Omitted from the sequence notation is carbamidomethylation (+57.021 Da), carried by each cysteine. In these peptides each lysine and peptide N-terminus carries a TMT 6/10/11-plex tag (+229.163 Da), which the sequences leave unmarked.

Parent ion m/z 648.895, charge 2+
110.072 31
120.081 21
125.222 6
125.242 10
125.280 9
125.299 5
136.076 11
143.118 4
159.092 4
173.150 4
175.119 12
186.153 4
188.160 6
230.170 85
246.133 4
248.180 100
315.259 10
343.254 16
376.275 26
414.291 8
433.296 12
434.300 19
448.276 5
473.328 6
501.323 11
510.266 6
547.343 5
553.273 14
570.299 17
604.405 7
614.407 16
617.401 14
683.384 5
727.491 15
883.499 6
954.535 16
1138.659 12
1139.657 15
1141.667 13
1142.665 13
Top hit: IASLLPPNSR, 99%
Mods: only the fixed ones
Matched intensity: 39%
Cleavages seen: 6 of 9
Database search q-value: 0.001
Protein: catechol O-methyltransferase (comtb, A0A8C4YXT2)
Residues: 126-135
Organism: Gadus morhua
Residues the ladder does not order: P6-S9
Fragment ions: 230.170 [intact tag] | 570.299 [y5] | 614.407 [b4] | 343.254 [b1] | 954.535 [y9] | 727.491 [b5] | 553.273 [y5-NH3] | 175.119 [y1] | 501.323 [b3] | 315.259 [a1] | 414.291 [b2] | 883.499 [y8] | 473.328 [a3] | 683.384 [y6]

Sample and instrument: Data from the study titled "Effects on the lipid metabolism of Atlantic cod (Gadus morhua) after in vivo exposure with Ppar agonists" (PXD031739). The origin of the sample is Gadus morhua. The proteins had been digested by trypsin. The instrument was Q Exactive, and the fragmentation method was HCD.